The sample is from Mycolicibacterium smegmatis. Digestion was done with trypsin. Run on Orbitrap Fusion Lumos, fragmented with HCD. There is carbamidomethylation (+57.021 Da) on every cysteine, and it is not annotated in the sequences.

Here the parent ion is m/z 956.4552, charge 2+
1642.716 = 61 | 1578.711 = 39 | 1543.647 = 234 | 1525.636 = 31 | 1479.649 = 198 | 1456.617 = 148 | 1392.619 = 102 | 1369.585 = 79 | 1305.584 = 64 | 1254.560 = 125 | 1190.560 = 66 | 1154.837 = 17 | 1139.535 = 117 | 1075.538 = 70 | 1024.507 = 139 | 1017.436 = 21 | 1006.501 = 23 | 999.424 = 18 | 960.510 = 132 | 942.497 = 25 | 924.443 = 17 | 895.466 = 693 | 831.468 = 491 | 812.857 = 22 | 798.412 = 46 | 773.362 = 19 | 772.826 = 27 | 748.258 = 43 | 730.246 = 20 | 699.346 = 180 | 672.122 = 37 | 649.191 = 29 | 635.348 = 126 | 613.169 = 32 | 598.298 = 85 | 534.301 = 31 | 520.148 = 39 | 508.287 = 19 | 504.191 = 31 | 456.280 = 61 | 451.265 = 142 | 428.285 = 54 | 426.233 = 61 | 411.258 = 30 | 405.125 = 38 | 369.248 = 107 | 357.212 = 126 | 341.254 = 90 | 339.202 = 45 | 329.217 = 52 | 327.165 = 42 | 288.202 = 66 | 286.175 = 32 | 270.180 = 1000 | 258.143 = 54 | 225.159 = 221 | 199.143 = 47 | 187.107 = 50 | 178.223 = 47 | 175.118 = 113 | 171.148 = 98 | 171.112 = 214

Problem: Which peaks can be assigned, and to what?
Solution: 171.112: b2; 171.148: internal VV-CO; 175.118: y1; 187.107: internal VS; 199.143: internal VV; 270.180: b3; 286.175: internal VVS; 288.202: y2; 341.254: a4; 369.248: b4; 405.125: internal SSDD; 428.285: a5; 451.265: y3; 456.280: b5; 534.301: y4-CH4SO; 598.298: y4; 635.348: y5-CH4SO; 699.346: y5; 773.362: b8; 798.412: y6; 812.857: y14-H2O++; 831.468: y7-CH4SO; 895.466: y7; 960.510: y8-CH4SO; 999.424: b10-H2O; 1006.501: y8-H2O; 1017.436: b10; 1024.507: y8; 1075.538: y9-CH4SO; 1139.535: y9; 1190.560: y10-CH4SO; 1254.560: y10; 1305.584: y11-CH4SO; 1369.585: y11; 1392.619: y12-CH4SO; 1456.617: y12; 1479.649: y13-CH4SO; 1525.636: y13-H2O; 1543.647: y13; 1578.711: y14-CH4SO; 1642.716: y14

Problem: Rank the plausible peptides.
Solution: GLVVSSDDDEPVTM[Oxidation]YLR
How sure: very strong

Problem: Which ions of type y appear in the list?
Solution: y1, y2, y3, y4, y5, y6, y7, y8, y9, y10, y11, y12, y13 and y14.